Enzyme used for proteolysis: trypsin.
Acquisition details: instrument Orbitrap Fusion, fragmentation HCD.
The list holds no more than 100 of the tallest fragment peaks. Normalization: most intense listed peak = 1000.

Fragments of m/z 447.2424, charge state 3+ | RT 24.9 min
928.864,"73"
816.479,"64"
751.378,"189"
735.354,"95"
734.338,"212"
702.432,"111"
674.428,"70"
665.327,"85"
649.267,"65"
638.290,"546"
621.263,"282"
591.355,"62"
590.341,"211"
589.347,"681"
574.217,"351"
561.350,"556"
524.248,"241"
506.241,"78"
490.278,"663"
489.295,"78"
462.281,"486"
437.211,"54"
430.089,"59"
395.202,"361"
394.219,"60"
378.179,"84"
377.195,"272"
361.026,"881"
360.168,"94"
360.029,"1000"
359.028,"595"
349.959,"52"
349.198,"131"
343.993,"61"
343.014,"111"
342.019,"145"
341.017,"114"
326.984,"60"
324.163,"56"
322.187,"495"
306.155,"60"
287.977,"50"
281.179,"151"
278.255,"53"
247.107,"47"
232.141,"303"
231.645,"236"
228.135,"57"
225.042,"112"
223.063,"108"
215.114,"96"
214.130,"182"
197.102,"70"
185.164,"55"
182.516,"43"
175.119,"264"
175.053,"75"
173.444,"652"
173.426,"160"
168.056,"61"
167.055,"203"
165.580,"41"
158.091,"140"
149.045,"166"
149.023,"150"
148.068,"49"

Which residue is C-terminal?
Residue: arginine (R).

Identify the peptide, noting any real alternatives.
1. GRYIVLNEYGR (0.99)

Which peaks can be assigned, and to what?
158.091  y1-NH3
175.119  y1
197.102  b2-NH3
214.130  b2
215.114  y2-NH3
232.141  y2
349.198  a3
360.168  b3-NH3
377.195  b3
378.179  y3-NH3
395.202  y3
462.281  a4
490.278  b4
506.241  y4-H2O
524.248  y4
561.350  a5
589.347  b5
621.263  y5-NH3
638.290  y5
702.432  b6
751.378  y6
816.479  b7